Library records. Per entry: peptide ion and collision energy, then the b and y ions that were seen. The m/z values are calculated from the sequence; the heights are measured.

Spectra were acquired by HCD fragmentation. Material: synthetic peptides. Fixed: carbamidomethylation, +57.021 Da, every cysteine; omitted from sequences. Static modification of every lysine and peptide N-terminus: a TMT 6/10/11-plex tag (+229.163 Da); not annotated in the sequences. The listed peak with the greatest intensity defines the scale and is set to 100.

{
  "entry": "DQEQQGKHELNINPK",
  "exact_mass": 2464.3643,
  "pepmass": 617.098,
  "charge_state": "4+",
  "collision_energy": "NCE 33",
  "ms2": [[473.328, 100, "y2"], [589.313, 90, "b11^3"], [513.604, 58, "b9^3"], [470.589, 38, "b8^3"], [376.276, 29, "y1"], [551.298, 29, "b10^3"], [587.371, 25, "y3"], [636.851, 22, "b7^2"], [237.168, 19, "y2^2"], [665.022, 16, "b13^3"], [627.007, 14, "b12^3"], [883.465, 11, "b11^2"], [602.298, 10, "b3"], [705.380, 8, "b8^2"], [345.197, 7, "b1"], [769.902, 7, "b9^2"], [473.256, 6, "b2"], [597.346, 5, "y8^2"], [700.456, 5, "y4"], [730.357, 5, "b4"], [814.498, 5, "y5"], [826.444, 4, "b10^2"], [997.029, 3, "b13^2"], [294.189, 2, "y3^2"], [804.485, 2, "y10^2"], [858.415, 2, "b5"], [927.582, 2, "y6"], [940.007, 2, "b12^2"]]
}

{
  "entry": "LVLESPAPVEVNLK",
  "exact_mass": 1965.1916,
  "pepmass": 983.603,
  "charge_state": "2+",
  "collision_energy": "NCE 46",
  "ms2": [[343.254, 100, "b1"], [442.323, 66, "b2"], [555.407, 26, "b3"], [376.276, 22, "y1"], [684.449, 22, "b4"], [489.360, 10, "y2"], [771.481, 10, "b5"], [603.403, 9, "y3"], [702.471, 5, "y4"], [939.571, 4, "b7"], [831.514, 2, "y5"], [1027.635, 2, "y7"], [868.534, 1, "b6"]]
}

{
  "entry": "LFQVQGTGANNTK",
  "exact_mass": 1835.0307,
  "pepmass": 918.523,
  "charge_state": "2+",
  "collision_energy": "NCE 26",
  "ms2": [[343.254, 100, "b1"], [618.381, 98, "b3"], [991.537, 93, "y8"], [717.450, 92, "b4"], [845.508, 75, "b5"], [1119.596, 69, "y9"], [490.323, 63, "b2"], [376.276, 51, "y1"], [833.468, 49, "y6"], [1218.664, 40, "y10"], [1493.791, 35, "y12"], [477.323, 29, "y2"], [705.409, 27, "y4"], [1003.577, 27, "b7"], [591.366, 24, "y3"], [1346.723, 24, "y11"], [902.530, 21, "b6"], [934.516, 21, "y7"], [776.446, 15, "y5"], [1131.636, 15, "b9"], [1460.770, 10, "b12"], [1245.679, 9, "b10"], [1359.722, 9, "b11"], [1060.599, 8, "b8"], [747.399, 6, "y12^2"], [560.301, 2, "y9^2"], [609.836, 2, "y10^2"]]
}

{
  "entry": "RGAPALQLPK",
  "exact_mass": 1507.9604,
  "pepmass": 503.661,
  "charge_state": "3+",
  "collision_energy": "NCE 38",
  "ms2": [[473.328, 100, "y2"], [462.285, 73, "b7^2"], [376.276, 25, "y1"], [237.168, 20, "y2^2"], [398.256, 17, "b6^2"], [341.714, 14, "b5^2"], [795.504, 13, "b6"], [923.562, 10, "b7"], [518.827, 9, "b8^2"], [586.413, 9, "y3"], [682.420, 9, "b5"], [498.326, 6, "y7^2"], [306.195, 3, "b4^2"], [714.471, 3, "y4"], [257.669, 2, "b3^2"], [386.271, 2, "b1"], [514.330, 2, "b3"], [1036.646, 2, "b8"]]
}

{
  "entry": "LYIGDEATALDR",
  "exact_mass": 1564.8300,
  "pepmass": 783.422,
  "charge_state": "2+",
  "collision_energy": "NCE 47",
  "ms2": [[175.119, 100, "y1"], [343.254, 60, "b1"], [506.318, 29, "b2"], [791.450, 18, "b5"], [775.394, 9, "y7"], [290.146, 8, "y2"], [920.493, 8, "b6"], [619.402, 7, "b3"], [646.352, 6, "y6"], [474.267, 5, "y4"], [676.423, 4, "b4"], [403.230, 3, "y3"], [991.530, 3, "b7"], [575.315, 2, "y5"], [947.443, 2, "y9"], [1060.527, 1, "y10"], [1223.590, 1, "y11"]]
}

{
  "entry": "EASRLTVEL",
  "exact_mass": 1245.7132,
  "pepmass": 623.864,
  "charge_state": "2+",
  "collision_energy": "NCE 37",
  "ms2": [[558.317, 100, "b8^2"], [888.515, 40, "y8"], [337.195, 36, "b4^2"], [359.213, 30, "b1"], [430.250, 29, "b2"], [444.261, 28, "b6^2"], [493.795, 20, "b7^2"], [132.102, 16, "y1"], [517.282, 12, "b3"], [261.145, 11, "y2"], [817.478, 11, "y7"], [393.737, 10, "b5^2"], [360.213, 8, "y3"], [444.761, 8, "y8^2"]]
}

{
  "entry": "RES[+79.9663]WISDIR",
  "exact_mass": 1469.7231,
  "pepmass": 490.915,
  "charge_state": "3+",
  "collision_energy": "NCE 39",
  "ms2": [[288.203, 100, "y2"], [175.119, 27, "y1"], [258.161, 8, "b2^2"], [193.639, 7, "b1^2"], [603.346, 7, "y5"], [490.262, 5, "y4"], [515.314, 3, "b2"], [789.425, 3, "y6"], [341.660, 2, "b3^2"], [403.230, 2, "y3"], [592.271, 2, "b7^2"], [386.271, 1, "b1"]]
}

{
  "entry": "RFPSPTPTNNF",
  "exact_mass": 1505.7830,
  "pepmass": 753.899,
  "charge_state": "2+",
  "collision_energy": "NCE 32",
  "ms2": [[671.359, 100, "b10^2"], [592.273, 85, "y5"], [614.338, 84, "b9^2"], [915.525, 84, "b6"], [386.271, 38, "b1"], [458.266, 31, "b6^2"], [717.424, 29, "b4"], [557.316, 25, "b8^2"], [533.340, 19, "b2"], [790.373, 18, "y7"], [280.129, 17, "y2"], [1227.668, 17, "b9"], [1113.625, 13, "b8"], [394.172, 11, "y3"], [974.458, 9, "y9"], [1121.526, 9, "y10"], [506.793, 8, "b7^2"], [166.086, 7, "y1"], [495.220, 6, "y4"], [693.320, 6, "y6"], [877.405, 3, "y8"]]
}

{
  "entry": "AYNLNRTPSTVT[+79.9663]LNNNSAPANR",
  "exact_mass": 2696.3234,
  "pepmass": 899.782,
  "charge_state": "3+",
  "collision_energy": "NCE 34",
  "ms2": [[457.252, 100, "y4"], [481.274, 77, "b6^2"], [175.119, 75, "y1"], [674.365, 61, "b10^2"], [301.207, 58, "b1"], [1070.534, 55, "y10"], [957.450, 50, "y9"], [578.314, 40, "b3"], [843.407, 38, "y8"], [615.321, 33, "y6"], [691.398, 33, "b4"], [729.364, 32, "y7"], [723.899, 31, "b11^2"], [464.271, 27, "b2"], [528.289, 27, "y5"], [531.798, 25, "b7^2"], [623.841, 24, "b9^2"], [805.441, 20, "b5"], [1205.092, 12, "b20^2"], [289.162, 10, "y2"], [229.130, 8, "y4^2"], [961.542, 8, "b6"], [360.199, 7, "y3"], [580.325, 6, "b8^2"], [422.207, 5, "y8^2"]]
}

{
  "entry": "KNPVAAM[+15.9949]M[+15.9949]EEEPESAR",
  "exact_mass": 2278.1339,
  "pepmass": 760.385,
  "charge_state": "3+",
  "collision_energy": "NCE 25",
  "ms2": [[860.936, 100, "b11^2"], [449.300, 96, "b4^2"], [559.283, 79, "y5"], [484.818, 55, "b5^2"], [520.337, 46, "b6^2"], [731.894, 38, "b9^2"], [593.855, 36, "b7^2"], [796.415, 36, "b10^2"], [973.984, 30, "b13^2"], [688.326, 27, "y6"], [1382.556, 25, "y12"], [333.188, 23, "y3"], [817.369, 23, "y7"], [946.411, 21, "y8"], [1093.447, 20, "y9"], [351.239, 18, "b2^2"], [1311.519, 18, "y11"], [175.119, 17, "y1"], [968.629, 16, "b5"], [667.372, 15, "b8^2"], [620.745, 11, "y10^2"], [1039.666, 11, "b6"], [1240.482, 11, "y10"], [897.592, 10, "b4"], [1053.018, 10, "b15^2"], [701.471, 9, "b2"], [789.842, 9, "y14^2"], [656.263, 8, "y11^2"], [294.218, 6, "b1^2"], [1017.500, 6, "b14^2"], [399.766, 5, "b3^2"], [691.782, 5, "y12^2"], [246.156, 4, "y2"]]
}

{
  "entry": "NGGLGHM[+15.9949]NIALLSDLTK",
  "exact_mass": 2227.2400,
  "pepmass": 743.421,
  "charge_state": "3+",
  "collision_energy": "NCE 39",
  "ms2": [[513.753, 100, "b8^2"], [383.214, 63, "b6^2"], [456.732, 55, "b7^2"], [570.295, 44, "b9^2"], [605.814, 44, "b10^2"], [792.466, 42, "y5"], [628.362, 40, "b5"], [590.407, 37, "y3"], [477.323, 31, "y2"], [376.276, 27, "y1"], [905.551, 27, "y6"], [1089.672, 17, "y8"], [705.434, 15, "y4"], [1018.635, 15, "y7"], [765.421, 14, "b6"], [571.340, 10, "b4"], [458.256, 7, "b3"], [662.356, 6, "b11^2"], [344.213, 3, "b1"], [401.235, 2, "b2"], [1202.756, 2, "y9"], [1316.799, 2, "y10"], [912.456, 1, "b7"], [1026.499, 1, "b8"]]
}

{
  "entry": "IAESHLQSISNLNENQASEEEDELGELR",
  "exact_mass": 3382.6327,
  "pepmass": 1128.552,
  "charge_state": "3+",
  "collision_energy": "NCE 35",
  "ms2": [[384.216, 100, "b5^2"], [767.425, 92, "b5"], [630.366, 86, "b4"], [504.787, 73, "b7^2"], [716.394, 64, "y6"], [880.509, 53, "b6"], [1305.580, 53, "y11"], [548.303, 47, "b8^2"], [543.334, 46, "b3"], [1376.618, 45, "y12"], [440.758, 42, "b6^2"], [288.203, 39, "y2"], [175.119, 36, "y1"], [1008.568, 35, "b7"], [587.351, 30, "y5"], [343.254, 29, "b1"], [831.421, 26, "y7"], [1089.506, 25, "y9"], [474.267, 22, "y4"], [960.463, 22, "y8"], [761.925, 19, "b12^2"], [1218.548, 18, "y10"], [1618.719, 17, "y14"], [705.383, 15, "b11^2"], [1095.600, 14, "b8"], [648.361, 13, "b10^2"], [1504.676, 11, "y13"], [414.291, 10, "b2"], [1409.759, 9, "b11"], [417.246, 8, "y3"], [883.468, 8, "b14^2"], [1208.684, 8, "b9"], [1747.762, 7, "y15"], [940.489, 6, "b15^2"], [1861.805, 6, "y16"], [604.845, 5, "b9^2"], [1295.716, 5, "b10"]]
}